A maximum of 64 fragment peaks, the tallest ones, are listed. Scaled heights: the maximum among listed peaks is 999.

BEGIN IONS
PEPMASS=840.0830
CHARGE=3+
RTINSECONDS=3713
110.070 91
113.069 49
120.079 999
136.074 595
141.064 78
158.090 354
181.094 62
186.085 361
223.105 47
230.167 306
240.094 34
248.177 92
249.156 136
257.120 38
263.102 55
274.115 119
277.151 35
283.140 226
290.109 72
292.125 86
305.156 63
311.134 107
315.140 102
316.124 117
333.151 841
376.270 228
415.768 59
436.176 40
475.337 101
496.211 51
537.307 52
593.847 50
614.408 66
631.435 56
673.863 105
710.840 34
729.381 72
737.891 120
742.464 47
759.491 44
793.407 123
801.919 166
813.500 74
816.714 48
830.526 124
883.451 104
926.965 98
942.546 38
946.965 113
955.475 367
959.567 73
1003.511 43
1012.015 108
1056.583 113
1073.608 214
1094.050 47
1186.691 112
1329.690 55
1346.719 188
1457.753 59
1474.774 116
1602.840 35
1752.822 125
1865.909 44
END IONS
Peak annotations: 120.08 -> imm F | 136.07 -> imm Y | 158.09 -> a(2) | 186.09 -> b(2) | 230.17 -> intact tag | 249.16 -> int(YI-CO) | 257.12 -> int(QQ) | 277.15 -> int(YI) | 283.14 -> int(FY-CO) | 292.13 -> int(YQ) | 305.16 -> a(3) | 311.13 -> int(FY) | 315.14 -> b(3)-H2O | 316.12 -> b(3)-NH3 | 333.15 -> b(3) | 376.27 -> y(1) | 415.77 -> y(5)++ | 436.18 -> int(GSYQ) | 475.34 -> y(2) | 496.21 -> b(4) | 537.31 -> y(7)++ | 593.85 -> y(8)++ | 614.41 -> y(3)-NH3 | 631.44 -> y(3) | 673.86 -> y(9)++ | 729.38 -> y(10)-NH3++ | 737.89 -> y(10)++ | 742.46 -> y(4)-NH3 | 759.49 -> y(4) | 793.41 -> y(11)-NH3++ | 801.92 -> y(11)++ | 813.50 -> y(5)-NH3 | 830.53 -> y(5) | 883.45 -> y(12)++ | 926.97 -> y(13)++ | 942.55 -> y(6)-NH3 | 946.97 -> y(14)-NH3++ | 955.48 -> y(14)++ | 959.57 -> y(6) | 1003.51 -> y(15)-NH3++ | 1012.02 -> y(15)++ | 1056.58 -> y(7)-NH3 | 1073.61 -> y(7) | 1186.69 -> y(8) | 1329.69 -> y(9)-NH3 | 1346.72 -> y(9) | 1457.75 -> y(10)-NH3 | 1474.77 -> y(10) | 1602.84 -> y(11)
Best match: NAFYIGSYQQC(+57.02)INEAQRVK(+229.16)
Est. probability: 99%
Not ruled out: none
PTMs: carbamidomethylation on C11 and a TMT 6/10/11-plex tag on K19 | Molecular formula: C108[13C]4H173N30[15N]O33S | Calculated mass: 2517.2637 Da | Precursor mass error: -14.5 ppm | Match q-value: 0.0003 | From protein: Coatomer subunit epsilon (Cope, O89079) | Protein positions: 24-42 | Protein's organism: Mus musculus

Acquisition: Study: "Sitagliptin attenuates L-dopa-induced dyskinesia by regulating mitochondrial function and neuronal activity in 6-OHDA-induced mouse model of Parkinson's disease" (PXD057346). The biological material was derived from Mus musculus. Enzymatic digestion was performed using trypsin. Note that the data were acquired on Orbitrap Exploris 240 with HCD fragmentation.